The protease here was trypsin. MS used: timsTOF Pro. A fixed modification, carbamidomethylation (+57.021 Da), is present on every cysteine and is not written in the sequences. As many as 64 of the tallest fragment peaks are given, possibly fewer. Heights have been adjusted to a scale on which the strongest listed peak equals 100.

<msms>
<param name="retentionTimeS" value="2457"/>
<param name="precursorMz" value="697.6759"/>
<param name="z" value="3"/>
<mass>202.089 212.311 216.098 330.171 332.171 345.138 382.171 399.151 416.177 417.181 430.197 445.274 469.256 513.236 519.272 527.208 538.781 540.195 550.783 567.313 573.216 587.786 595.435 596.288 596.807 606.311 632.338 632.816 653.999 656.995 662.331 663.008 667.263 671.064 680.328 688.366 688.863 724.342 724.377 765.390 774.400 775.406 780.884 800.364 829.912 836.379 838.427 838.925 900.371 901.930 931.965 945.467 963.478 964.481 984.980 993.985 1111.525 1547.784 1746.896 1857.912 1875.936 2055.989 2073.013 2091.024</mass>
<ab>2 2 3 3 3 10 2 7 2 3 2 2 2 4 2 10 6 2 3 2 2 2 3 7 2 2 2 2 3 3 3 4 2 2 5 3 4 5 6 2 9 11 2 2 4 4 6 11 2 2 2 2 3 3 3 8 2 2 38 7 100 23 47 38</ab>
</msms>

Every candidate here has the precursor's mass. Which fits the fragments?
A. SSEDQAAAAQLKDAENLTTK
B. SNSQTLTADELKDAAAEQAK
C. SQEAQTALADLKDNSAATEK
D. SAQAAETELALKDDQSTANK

SQEAQTALADLKDNSAATEK, choice C. b and y ions matched to peaks: 0 for A, 4 for B, 14 for C and 1 for D.

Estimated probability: 0.99
Assigned peaks:
b2 216.098
b3 345.138
b4-NH3 399.151
b4 416.177
EAQT internal 430.197
y5 519.272
b5-NH3 527.208
y10^2 538.781
y11-NH3^2 587.786
y11^2 596.288
y6 606.311
y13^2 688.366
y15-H2O^2 765.390
y15^2 774.400
y16-NH3^2 829.912
y16^2 838.427
y16^2 M+1 838.925
y9-H2O 945.467
y9 963.478
y9 M+1 964.481
y19-NH3^2 993.985
b11-NH3 1111.525
y15 1547.784
y17 1746.896
y18-H2O 1857.912
y18 1875.936
parent 2091.024